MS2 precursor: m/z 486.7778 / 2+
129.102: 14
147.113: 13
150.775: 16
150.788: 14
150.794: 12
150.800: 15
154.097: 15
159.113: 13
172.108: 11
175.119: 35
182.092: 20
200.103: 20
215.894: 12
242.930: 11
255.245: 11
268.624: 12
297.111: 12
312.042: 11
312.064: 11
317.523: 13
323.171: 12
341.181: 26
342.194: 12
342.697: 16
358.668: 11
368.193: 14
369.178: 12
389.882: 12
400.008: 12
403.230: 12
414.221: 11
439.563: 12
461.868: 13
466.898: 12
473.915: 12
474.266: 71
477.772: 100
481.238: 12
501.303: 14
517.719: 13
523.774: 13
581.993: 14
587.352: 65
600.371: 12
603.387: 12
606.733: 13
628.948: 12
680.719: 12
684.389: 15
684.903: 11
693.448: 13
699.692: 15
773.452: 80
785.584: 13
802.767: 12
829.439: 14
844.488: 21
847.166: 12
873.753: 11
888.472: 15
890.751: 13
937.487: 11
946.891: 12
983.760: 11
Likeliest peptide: QASVLAVER
P(correct): 0.99
Alternative assignments: -
Elemental formula: C41H73N13O14
Precursor error: +1.1 ppm
Matched intensity: 41%
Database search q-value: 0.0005
Protein match: T-complex protein 1 subunit eta (CHLRE_01g026550v5, A0A2K3E6E9)
Location: 131-139
Observed mass: 971.541 Da
Order not fixed by the main ion series: S3-V4, V7-E8
Explained peaks:
175.119: y1
403.230: y3
474.266: y4
587.352: y5
773.452: y7
844.488: y8
200.103: b2
182.092: b2-H2O
368.193: b4-H2O
369.178: b4-NH3
172.108: a2
477.772: parent-H2O++

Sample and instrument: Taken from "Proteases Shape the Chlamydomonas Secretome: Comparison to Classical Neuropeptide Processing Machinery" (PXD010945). In terms of species, the sample is from Chlamydomonas reinhardtii. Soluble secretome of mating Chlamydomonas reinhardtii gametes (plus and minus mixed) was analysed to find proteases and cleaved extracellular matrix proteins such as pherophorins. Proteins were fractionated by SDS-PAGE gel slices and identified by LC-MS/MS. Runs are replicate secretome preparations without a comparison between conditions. Conditions of this sample: material: soluble secretome of mating gametes; extract: SDS-PAGE gel slice, tryptic digest. Digestion of the proteins employed trypsin. These spectra were measured on Orbitrap Fusion.